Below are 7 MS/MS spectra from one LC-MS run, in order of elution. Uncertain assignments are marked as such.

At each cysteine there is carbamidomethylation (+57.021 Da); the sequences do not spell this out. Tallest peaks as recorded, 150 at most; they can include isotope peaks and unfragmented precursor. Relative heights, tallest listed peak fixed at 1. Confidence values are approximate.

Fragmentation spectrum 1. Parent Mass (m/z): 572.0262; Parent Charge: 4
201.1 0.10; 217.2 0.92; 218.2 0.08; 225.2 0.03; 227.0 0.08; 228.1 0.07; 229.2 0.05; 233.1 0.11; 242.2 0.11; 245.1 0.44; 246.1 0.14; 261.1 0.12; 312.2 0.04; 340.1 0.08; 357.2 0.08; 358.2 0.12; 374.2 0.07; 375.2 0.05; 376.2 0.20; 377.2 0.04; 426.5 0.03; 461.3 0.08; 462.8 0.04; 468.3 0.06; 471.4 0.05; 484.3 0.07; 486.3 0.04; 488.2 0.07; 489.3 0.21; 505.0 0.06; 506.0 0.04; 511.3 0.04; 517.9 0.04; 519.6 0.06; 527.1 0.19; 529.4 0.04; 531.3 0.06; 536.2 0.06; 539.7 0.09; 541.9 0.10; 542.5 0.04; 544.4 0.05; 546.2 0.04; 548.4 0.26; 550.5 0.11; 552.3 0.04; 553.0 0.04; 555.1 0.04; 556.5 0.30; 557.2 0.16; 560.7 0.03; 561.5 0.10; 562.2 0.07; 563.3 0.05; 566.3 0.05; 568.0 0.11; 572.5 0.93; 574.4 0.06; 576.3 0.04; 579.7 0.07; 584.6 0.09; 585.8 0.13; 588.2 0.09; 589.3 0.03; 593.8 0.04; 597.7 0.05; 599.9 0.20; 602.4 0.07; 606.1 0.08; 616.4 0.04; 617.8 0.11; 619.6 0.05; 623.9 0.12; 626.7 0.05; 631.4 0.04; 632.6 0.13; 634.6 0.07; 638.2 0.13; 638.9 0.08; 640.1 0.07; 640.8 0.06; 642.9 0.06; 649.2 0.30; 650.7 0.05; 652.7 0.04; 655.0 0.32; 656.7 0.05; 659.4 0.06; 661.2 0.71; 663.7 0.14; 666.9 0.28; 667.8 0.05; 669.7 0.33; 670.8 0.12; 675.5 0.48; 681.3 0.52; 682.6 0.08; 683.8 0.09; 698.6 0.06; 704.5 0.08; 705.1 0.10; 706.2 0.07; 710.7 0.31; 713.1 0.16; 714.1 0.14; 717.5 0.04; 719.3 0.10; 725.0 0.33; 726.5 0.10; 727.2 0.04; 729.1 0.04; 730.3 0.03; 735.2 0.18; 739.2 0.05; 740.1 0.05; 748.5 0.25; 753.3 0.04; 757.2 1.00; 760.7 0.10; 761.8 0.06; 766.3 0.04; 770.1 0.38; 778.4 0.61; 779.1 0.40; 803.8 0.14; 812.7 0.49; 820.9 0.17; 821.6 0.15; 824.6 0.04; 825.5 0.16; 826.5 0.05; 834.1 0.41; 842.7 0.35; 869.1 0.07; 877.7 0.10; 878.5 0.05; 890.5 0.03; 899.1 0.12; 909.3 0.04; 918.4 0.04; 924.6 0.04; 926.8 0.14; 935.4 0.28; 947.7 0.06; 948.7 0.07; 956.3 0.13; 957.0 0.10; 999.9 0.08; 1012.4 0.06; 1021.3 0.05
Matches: unassigned

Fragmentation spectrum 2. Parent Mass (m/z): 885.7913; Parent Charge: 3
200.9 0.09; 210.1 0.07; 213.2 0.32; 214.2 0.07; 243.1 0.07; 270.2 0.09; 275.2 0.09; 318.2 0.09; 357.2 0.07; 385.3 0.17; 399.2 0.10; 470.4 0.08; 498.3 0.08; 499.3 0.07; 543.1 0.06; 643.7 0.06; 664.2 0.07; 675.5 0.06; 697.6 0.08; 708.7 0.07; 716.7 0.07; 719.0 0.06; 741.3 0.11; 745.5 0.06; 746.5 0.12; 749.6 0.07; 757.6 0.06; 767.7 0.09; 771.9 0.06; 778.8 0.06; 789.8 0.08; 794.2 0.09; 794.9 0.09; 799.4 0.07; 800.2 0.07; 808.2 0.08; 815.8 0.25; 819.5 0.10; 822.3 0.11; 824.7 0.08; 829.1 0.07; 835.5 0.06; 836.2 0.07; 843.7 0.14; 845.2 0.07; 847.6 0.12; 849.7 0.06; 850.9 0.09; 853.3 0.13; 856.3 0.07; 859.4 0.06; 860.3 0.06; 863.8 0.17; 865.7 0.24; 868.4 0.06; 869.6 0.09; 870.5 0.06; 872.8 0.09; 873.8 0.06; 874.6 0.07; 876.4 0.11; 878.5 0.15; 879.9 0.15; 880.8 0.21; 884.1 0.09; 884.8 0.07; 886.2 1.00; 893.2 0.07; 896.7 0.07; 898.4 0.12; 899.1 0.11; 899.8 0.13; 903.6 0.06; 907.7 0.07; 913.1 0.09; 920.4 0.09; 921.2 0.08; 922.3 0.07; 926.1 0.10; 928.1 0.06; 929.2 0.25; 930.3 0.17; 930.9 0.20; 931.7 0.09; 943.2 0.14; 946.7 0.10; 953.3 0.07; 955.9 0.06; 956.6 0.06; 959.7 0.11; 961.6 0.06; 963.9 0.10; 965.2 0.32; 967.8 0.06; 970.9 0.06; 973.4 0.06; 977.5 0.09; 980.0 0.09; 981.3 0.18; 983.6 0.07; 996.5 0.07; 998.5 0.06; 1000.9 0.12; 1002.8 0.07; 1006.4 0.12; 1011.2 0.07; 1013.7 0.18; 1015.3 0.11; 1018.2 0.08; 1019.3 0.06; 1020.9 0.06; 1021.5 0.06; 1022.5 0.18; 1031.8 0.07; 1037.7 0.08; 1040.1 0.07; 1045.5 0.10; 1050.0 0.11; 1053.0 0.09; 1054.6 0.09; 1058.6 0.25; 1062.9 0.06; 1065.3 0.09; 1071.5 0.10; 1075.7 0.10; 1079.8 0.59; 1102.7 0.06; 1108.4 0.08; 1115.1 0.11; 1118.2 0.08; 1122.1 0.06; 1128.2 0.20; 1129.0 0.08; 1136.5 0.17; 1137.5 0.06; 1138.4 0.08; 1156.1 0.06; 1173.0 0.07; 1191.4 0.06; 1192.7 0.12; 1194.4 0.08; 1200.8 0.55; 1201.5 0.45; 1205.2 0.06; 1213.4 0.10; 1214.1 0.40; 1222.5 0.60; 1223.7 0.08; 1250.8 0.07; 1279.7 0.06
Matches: none found

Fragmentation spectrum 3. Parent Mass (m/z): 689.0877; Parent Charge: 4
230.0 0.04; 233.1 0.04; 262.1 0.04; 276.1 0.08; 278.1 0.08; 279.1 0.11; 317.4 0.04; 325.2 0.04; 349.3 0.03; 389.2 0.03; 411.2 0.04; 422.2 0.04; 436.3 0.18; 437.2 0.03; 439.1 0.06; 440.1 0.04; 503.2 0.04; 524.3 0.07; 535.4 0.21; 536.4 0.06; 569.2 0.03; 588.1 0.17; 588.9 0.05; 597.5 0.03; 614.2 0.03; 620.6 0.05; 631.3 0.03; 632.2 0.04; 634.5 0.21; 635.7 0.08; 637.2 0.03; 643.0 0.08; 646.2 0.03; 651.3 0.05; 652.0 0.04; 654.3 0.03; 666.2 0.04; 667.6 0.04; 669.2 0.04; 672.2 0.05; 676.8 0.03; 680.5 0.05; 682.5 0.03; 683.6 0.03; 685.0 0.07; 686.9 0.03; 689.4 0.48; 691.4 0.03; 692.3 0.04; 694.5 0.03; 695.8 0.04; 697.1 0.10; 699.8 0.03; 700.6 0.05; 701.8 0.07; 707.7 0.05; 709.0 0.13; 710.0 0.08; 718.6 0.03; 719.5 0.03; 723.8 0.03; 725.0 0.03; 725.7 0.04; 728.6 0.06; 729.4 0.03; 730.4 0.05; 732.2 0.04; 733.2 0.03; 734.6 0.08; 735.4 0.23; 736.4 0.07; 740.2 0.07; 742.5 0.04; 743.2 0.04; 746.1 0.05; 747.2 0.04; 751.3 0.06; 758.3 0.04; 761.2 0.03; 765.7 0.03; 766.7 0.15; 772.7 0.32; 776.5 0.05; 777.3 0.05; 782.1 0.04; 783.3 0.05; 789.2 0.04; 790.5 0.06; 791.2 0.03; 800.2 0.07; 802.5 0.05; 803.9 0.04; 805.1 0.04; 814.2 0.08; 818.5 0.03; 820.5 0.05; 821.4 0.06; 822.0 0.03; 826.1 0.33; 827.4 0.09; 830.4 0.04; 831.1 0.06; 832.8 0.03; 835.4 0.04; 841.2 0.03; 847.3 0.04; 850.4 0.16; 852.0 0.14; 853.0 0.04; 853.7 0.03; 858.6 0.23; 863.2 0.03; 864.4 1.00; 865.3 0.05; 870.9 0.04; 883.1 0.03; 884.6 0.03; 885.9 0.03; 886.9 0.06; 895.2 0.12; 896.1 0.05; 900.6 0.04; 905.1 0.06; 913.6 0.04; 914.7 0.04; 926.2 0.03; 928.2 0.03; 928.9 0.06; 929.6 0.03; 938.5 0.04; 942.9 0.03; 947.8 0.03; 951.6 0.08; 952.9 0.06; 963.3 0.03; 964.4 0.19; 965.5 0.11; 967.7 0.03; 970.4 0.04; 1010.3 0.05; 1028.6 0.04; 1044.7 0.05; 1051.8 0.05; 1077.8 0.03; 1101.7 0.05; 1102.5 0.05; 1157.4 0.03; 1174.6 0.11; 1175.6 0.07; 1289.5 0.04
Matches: {"YN(+0.98)CLNWLEKNKDPLNDTVVSAMK": "95%"}
Modifications: deamidation on N2
Residues the ladder does not order: L4-N5, W6-D12, P13-L14, S20-A21, M22-K23
Peak annotations: y2 = 278.1, b2 = 279.1, y4 = 436.3, y4 M+1 = 437.2, b3 = 439.1, y5 = 535.4, y5 M+1 = 536.4, y11^2+ = 588.1, y6 = 634.5, b5 = 666.2, y18^3+ = 697.1, y7 = 735.4, y7 M+1 = 736.4, y14^2+ or y20-H2O^3+ = 766.7, y20^3+ = 772.7, b21^3+ or y21^3+ = 826.1, y8 = 850.4, y22^3+ = 864.4, y16^2+ or b14^2+ = 895.2, y9 = 964.4, y11 = 1174.6, y11 M+1 = 1175.6

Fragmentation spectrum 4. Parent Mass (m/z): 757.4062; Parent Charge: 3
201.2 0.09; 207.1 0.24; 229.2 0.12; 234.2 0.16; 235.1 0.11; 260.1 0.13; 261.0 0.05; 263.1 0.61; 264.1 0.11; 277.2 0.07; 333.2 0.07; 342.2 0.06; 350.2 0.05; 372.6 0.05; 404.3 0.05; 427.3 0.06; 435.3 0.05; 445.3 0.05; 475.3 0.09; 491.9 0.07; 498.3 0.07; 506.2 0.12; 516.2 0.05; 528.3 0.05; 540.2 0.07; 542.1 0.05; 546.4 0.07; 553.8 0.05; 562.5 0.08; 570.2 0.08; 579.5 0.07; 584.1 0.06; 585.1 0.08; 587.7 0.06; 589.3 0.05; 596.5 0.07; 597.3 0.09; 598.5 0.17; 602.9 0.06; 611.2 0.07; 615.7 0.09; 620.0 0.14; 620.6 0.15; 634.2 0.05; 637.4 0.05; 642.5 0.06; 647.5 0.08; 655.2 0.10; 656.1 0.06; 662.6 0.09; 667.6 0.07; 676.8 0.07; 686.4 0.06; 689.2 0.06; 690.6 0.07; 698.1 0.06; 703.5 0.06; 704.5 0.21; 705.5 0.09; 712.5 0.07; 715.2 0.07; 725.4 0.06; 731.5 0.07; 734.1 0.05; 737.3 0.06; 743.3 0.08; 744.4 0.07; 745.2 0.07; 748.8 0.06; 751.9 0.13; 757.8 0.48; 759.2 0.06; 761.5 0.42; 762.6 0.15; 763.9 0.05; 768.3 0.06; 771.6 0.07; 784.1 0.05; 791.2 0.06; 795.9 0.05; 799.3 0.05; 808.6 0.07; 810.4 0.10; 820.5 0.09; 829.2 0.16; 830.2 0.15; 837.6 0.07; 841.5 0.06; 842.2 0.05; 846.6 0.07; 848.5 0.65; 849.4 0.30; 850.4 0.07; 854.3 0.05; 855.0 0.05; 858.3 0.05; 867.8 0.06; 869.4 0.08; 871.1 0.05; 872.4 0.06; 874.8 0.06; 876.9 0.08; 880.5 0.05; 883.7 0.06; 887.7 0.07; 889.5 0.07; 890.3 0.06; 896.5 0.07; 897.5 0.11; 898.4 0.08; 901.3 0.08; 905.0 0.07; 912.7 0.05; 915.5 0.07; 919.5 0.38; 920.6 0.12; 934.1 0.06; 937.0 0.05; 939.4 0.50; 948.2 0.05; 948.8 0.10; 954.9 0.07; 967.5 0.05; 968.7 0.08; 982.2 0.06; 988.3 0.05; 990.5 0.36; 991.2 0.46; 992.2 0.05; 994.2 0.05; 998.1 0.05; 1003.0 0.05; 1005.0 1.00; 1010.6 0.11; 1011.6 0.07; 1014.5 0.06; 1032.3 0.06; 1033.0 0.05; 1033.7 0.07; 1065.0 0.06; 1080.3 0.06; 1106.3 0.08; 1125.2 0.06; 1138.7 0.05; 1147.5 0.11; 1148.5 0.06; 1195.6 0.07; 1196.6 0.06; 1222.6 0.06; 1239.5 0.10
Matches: {"SFDTKK(+43.01)FLIDLASGGTAAAVSK": "60%", "SFDTK(+43.01)KFLIDLASGGTAAAVSK": "25%"}
Same sequence; the site is what is uncertain.
Peak annotations, taking the likeliest candidate: a2 = 207.1, y2 = 234.2, y3 = 333.2, b3 = 350.2, y4 = 404.3, y5 = 475.3, b8^2+ = 506.2, y6 = 546.4, b9^2+ = 562.5, b10^2+ = 620.0, y8 = 704.5, y8 M+1 = 705.5, y9 = 761.5, y9 M+1 = 762.6, y10 = 848.5, y10 M+1 = 849.4, b7 = 897.5, y11 = 919.5, y11 M+1 = 920.6, b8 = 1010.6, b8 M+1 = 1011.6, y13 = 1147.5, y13 M+1 = 1148.5

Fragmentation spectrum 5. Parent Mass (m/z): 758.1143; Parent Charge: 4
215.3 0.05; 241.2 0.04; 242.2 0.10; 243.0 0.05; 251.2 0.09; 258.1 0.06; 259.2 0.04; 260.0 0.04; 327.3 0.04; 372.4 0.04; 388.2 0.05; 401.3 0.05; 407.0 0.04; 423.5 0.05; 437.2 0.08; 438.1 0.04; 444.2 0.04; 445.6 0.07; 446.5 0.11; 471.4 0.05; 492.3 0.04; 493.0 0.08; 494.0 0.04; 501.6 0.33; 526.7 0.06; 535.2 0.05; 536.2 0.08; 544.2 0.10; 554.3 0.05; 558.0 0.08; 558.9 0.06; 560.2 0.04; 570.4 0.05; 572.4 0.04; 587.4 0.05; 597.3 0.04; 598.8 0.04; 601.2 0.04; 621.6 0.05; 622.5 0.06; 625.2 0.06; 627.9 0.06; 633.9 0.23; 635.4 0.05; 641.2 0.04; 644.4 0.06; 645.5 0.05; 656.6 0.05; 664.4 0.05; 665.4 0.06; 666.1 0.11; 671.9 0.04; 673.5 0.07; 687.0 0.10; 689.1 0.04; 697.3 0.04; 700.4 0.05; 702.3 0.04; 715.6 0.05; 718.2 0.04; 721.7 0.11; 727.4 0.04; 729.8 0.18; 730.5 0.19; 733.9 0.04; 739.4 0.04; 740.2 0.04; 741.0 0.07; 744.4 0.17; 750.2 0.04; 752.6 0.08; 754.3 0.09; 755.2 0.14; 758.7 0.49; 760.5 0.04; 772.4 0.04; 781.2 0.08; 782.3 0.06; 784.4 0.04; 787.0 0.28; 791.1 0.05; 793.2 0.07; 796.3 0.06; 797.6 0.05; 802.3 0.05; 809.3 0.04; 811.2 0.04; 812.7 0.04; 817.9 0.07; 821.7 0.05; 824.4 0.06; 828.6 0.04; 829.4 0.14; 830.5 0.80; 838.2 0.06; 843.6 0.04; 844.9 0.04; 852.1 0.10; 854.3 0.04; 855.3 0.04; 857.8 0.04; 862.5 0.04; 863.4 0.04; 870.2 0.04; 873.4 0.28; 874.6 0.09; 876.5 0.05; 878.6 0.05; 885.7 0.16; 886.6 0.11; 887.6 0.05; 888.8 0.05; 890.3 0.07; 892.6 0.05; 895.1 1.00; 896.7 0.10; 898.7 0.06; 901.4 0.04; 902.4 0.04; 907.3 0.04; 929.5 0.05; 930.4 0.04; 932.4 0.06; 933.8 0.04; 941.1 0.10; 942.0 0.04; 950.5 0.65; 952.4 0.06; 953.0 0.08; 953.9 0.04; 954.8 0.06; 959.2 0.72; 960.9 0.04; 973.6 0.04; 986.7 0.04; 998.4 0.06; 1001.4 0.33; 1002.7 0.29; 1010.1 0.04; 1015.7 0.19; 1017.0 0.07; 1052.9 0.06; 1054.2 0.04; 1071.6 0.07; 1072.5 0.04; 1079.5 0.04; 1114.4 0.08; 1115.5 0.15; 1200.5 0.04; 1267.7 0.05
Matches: {"N(+0.98)YQHEAEQLQESLEEEIEGKNEILR": "80%", "NYQ(+0.98)HEAEQLQESLEEEIEGKNEILR": "15%"}
Same sequence; the site is what is uncertain.
Peak annotations, taking the likeliest candidate: a2 = 251.2, y3 = 401.3, b8^2+ = 501.6, b4 = 544.2, b9^2+ = 558.0, y5 = 644.4, b12^2+ or y12^2+ = 729.8, b6 = 744.4, y6 = 772.4, y7 = 829.4, b7 = 873.4, y15-H2O^2+ = 885.7, b8 = 1001.4, y9 = 1071.6, y9 M+1 = 1072.5, b9 = 1114.4

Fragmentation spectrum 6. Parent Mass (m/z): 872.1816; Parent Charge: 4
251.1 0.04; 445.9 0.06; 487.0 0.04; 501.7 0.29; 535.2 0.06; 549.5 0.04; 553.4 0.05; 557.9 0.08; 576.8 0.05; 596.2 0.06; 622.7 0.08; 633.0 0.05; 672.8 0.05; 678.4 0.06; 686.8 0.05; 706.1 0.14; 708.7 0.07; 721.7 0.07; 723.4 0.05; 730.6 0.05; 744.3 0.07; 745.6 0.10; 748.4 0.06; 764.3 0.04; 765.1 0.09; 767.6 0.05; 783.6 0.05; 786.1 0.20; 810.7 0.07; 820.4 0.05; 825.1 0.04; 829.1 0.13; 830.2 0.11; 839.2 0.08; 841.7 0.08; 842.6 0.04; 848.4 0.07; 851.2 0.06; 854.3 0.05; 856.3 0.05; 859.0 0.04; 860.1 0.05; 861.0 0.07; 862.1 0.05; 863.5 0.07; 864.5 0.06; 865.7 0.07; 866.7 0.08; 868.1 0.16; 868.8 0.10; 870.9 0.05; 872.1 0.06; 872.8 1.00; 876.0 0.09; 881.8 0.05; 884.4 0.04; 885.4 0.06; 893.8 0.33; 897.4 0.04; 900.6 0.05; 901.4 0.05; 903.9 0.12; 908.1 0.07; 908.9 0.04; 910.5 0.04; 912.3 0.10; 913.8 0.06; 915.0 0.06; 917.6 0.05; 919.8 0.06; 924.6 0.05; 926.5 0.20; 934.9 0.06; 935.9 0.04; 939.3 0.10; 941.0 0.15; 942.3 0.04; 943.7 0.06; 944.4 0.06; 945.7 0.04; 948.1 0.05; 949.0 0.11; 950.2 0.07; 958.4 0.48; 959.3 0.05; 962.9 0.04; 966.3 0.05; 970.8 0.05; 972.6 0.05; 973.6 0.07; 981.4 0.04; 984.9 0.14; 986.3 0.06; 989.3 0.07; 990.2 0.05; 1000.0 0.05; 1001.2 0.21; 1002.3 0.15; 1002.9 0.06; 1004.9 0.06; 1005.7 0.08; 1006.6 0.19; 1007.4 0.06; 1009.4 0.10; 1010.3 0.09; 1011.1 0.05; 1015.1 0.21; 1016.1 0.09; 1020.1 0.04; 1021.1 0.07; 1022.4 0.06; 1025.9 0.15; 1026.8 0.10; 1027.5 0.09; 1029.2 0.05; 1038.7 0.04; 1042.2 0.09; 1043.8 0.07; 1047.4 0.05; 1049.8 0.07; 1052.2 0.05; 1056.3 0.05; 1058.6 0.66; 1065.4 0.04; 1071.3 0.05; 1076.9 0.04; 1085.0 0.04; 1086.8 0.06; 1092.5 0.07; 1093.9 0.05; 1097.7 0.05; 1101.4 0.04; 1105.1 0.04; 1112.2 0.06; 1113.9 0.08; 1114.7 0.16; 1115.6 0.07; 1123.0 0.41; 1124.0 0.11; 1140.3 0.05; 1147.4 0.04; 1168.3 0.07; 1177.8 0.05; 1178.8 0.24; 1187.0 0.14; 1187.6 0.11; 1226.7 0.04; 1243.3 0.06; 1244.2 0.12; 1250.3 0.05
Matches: {"NYQHEAEQLQESLEEEIEGKN(+0.98)EILRQLSK": "40%", "NYQHEAEQLQESLEEEIEGKNEILRQ(+0.98)LSK": "10%"}
Same sequence; the site is what is uncertain.
Peak annotations, taking the likeliest candidate: y6 = 744.3, y15^2+ = 893.8, y16^2+ = 958.4, y17^2+ = 1015.1, y18^2+ = 1058.6, y19^2+ = 1123.0

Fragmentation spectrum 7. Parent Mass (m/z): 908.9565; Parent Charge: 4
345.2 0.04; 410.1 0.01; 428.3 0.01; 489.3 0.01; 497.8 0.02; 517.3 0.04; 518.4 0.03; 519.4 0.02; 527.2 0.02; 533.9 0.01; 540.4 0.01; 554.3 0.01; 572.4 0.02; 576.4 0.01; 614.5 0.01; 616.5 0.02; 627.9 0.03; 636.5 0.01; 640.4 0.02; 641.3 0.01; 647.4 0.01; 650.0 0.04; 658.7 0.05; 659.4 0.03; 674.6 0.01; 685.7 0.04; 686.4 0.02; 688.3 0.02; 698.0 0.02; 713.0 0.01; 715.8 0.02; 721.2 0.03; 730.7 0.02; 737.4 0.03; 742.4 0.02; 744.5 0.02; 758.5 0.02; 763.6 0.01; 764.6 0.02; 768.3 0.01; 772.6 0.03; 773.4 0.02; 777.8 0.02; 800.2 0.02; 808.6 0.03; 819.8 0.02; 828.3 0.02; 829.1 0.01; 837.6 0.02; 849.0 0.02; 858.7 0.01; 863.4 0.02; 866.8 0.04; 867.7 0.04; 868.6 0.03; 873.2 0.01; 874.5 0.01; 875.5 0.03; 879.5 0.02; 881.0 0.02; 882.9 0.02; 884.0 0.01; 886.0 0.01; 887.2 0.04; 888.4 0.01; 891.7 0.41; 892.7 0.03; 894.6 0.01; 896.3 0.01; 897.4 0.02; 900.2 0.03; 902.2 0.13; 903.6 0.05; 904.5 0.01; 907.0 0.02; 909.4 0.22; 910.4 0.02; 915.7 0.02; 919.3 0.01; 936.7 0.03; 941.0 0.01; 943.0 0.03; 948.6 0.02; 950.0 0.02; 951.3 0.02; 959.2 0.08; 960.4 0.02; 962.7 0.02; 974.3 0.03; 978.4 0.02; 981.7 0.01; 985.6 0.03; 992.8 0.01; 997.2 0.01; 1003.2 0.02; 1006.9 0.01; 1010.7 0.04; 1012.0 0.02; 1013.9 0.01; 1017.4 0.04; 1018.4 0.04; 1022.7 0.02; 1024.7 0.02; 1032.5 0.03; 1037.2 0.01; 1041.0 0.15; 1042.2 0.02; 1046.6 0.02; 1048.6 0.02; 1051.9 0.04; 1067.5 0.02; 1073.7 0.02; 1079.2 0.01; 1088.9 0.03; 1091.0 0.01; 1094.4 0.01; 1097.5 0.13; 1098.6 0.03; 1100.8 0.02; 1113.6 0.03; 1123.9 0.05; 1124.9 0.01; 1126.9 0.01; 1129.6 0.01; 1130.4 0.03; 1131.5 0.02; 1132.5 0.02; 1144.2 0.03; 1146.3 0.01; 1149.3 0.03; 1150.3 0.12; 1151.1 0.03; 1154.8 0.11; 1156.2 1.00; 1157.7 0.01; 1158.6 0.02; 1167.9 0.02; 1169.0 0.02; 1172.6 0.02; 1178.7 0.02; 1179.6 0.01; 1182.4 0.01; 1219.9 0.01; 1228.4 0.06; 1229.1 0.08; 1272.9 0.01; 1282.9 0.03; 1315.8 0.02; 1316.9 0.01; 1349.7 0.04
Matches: {"APPSQDVLKEIFNLYDEELDGKIDGTQ(+0.98)VGDVAR": "35%", "APPSQDVLKEIFN(+0.98)LYDEELDGKIDGTQVGDVAR": "15%"}
Same sequence; the site is what is uncertain.
Peak annotations, taking the likeliest candidate: y3 = 345.2, y5 = 517.3, y16^2+ = 837.6, y17^2+ = 902.2, y19^2+ = 1041.0, y20^2+ = 1097.5, y11-H2O = 1113.6, b20-H2O^2+ = 1150.3, y21^2+ = 1154.8

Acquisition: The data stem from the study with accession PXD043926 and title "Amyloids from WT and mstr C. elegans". Origin (species): Caenorhabditis elegans. Cleaved with trypsin. Instrument: Orbitrap Fusion Lumos (fragmentation by HCD). Expect fragment mass errors of up to 0.5 m/z.